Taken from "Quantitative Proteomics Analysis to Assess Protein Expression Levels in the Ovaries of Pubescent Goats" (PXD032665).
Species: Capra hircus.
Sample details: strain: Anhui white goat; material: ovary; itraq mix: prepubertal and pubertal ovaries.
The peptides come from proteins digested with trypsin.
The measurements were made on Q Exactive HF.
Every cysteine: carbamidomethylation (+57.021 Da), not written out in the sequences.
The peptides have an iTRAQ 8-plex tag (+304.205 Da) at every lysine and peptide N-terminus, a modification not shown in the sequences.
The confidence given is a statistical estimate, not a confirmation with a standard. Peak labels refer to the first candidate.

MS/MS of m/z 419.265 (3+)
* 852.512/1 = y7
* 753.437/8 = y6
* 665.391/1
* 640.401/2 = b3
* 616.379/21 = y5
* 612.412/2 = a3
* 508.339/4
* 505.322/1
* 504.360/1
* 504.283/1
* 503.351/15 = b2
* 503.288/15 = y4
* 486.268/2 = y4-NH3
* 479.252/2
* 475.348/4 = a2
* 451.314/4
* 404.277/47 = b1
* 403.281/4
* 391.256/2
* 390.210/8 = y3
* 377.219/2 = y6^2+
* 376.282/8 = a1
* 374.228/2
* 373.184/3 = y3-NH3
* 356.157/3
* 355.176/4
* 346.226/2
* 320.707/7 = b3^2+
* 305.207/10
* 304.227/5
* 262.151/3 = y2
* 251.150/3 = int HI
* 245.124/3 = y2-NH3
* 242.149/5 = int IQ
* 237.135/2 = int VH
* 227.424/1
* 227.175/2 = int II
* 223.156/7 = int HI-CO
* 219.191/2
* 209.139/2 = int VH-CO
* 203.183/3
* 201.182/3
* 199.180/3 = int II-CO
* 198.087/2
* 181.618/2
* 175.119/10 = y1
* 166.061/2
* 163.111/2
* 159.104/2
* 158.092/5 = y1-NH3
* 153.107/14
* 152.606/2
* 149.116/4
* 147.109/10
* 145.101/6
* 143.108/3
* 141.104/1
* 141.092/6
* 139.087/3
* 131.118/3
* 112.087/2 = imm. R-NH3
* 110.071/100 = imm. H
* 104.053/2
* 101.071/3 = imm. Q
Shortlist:
1. VVHIIQSR (confidence 99%)
Mods: only the fixed ones | Matched intensity: 71% | Bond coverage: 7 of 7 | Observed mass: 1254.773 Da | Residues the ladder does not order: none